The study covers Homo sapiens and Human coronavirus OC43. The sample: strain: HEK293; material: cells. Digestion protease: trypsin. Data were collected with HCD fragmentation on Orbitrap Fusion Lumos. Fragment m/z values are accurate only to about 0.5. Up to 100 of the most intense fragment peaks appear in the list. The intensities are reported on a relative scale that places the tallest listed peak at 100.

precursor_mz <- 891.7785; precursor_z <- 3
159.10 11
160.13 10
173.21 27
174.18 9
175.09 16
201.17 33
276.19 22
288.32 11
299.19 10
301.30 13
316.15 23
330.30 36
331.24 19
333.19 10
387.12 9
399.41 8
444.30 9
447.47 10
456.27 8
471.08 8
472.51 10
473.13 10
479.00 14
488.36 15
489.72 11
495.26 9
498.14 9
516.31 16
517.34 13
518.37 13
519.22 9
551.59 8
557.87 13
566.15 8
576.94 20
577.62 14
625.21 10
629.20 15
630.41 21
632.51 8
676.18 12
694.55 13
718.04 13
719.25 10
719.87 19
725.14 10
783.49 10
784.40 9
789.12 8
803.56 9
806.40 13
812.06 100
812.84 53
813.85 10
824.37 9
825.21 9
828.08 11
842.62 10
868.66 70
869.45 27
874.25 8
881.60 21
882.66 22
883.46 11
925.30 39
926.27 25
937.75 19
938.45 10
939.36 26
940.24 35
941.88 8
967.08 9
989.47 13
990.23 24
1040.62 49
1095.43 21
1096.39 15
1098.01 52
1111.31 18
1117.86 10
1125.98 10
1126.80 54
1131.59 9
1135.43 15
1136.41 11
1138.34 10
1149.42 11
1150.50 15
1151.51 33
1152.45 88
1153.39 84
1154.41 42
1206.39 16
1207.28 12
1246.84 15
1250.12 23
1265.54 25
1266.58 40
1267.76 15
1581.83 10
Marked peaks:
175.09  y1 or b2
479.00  b5
812.06  y16++ or y7
868.66  y17++
925.30  y18++
938.45  y9-H2O
939.36  y9-NH3
990.23  y19++
1040.62  y20++
1098.01  y21++
1126.80  y22++
1135.43  y11-NH3
1136.41  y11-NH3 isotope
1152.45  y11
1206.39  b24++ or y23++
1250.12  y24++ or b25++
1265.54  y12
Best candidate: SSSC[Carbamidomethyl]GDTELLGQ[Deamidated]ATLPVGSPSRPLSR (prob. 0.30); or SSSC[Carbamidomethyl]GDTELLGQATLPVGSPSRPLSR via the M+1 peak (prob. 0.10)
The 1 Da shift has two readings: isotope or deamidation.
Neutral mass: 2672.314 Da